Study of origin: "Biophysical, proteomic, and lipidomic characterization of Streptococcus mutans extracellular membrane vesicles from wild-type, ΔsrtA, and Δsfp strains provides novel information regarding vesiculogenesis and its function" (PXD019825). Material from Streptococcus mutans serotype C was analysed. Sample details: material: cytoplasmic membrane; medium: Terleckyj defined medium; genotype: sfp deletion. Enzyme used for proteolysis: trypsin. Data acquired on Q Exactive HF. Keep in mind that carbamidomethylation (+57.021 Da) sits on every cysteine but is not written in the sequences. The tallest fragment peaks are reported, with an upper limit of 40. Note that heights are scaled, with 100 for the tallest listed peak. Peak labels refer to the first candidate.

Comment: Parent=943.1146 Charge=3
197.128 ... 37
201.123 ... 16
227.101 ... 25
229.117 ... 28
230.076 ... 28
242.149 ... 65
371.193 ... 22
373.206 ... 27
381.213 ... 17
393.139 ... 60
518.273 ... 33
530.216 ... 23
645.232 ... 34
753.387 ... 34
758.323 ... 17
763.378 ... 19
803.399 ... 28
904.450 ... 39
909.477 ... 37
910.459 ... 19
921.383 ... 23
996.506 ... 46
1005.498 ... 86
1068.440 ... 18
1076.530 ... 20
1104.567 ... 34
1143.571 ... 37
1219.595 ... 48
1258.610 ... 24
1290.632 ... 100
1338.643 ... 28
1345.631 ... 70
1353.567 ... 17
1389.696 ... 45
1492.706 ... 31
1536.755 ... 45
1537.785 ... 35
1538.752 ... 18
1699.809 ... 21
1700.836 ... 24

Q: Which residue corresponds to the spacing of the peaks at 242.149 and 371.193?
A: Gap 129.044: glutamate (E), residue mass 129.043.

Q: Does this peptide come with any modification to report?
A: No, nothing to report.

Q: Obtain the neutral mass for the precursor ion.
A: It is 2826.322 Da, since (m/z − 1.00728) × 3 gives that value.

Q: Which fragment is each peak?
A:
- 1290.632: y12
- 1005.498: y9
- 242.149: b3
- 1219.595: y11
- 1389.696: y13
- 1536.755: y14
- 904.450: y8
- 645.232: int PESTDD
- 1104.567: y10
- 518.273: y4
- 803.399: y7
- 229.117: int VE
- 227.101: int EP
- 371.193: b4
- 1699.809: y15
- 381.213: y3
- 201.123: y2-17

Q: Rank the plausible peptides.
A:
* AAVEPESTDDLYFVADVTTGEVHYAK | 99%